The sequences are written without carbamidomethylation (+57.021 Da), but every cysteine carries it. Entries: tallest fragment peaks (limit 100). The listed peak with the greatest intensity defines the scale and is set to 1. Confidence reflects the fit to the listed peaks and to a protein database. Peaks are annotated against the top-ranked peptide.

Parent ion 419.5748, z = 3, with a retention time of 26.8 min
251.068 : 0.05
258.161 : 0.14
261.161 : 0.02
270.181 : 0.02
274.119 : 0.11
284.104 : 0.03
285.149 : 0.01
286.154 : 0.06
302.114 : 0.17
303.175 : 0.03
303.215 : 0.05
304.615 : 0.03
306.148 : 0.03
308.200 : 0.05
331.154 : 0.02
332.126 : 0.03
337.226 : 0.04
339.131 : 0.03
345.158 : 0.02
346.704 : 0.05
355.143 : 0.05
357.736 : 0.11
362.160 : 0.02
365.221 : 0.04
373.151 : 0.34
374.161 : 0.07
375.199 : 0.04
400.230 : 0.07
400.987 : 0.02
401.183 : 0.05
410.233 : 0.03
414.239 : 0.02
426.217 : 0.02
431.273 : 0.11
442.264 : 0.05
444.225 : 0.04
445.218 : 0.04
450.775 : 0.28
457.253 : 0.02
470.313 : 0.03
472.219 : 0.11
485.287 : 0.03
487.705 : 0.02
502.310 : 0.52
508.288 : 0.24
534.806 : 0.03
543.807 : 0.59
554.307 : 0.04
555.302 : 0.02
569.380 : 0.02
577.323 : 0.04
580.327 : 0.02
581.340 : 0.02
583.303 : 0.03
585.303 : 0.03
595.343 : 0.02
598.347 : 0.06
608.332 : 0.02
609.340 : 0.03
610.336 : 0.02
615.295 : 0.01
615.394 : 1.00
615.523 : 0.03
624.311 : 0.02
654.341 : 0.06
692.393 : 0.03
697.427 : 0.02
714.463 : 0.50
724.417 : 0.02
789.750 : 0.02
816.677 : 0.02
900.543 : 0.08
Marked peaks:
303.215  y2
431.273  y3
502.310  y4
615.394  y5
308.200  y5(2+)
714.463  y6
357.736  y6(2+)
900.543  y7
450.775  y7(2+)
508.288  y8(2+)
543.807  y9(2+)
485.287  y4-NH3
442.264  y7-NH3(2+)
534.806  y9-H2O(2+)
624.311  b6-H2O
258.161  int WV-CO
274.119  int DW-CO
286.154  int WV
302.114  int DW
373.151  int ADW
401.183  int DWV
472.219  int ADWV
ID: GLADWVLAQKR
Confidence: 99%
PTMs: none
Elemental formula: C57H93N17O15
Calculated mass: 1255.7037 Da
Matched intensity: 75%
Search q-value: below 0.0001
From protein: Pyruvate carboxylase (pyc, Q1D5L2)
Residues: 528-538
Stretches of unproven order: G1-L2, K10-R11

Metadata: Material from Myxococcus xanthus DK 1622 was analysed. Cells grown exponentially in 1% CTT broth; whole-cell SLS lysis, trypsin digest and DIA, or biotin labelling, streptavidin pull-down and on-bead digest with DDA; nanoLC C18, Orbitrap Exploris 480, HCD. Sample conditions: strain: DK1622 background; material: cells. Digestion: trypsin. Note that the data were acquired on Orbitrap Exploris 480 with HCD fragmentation.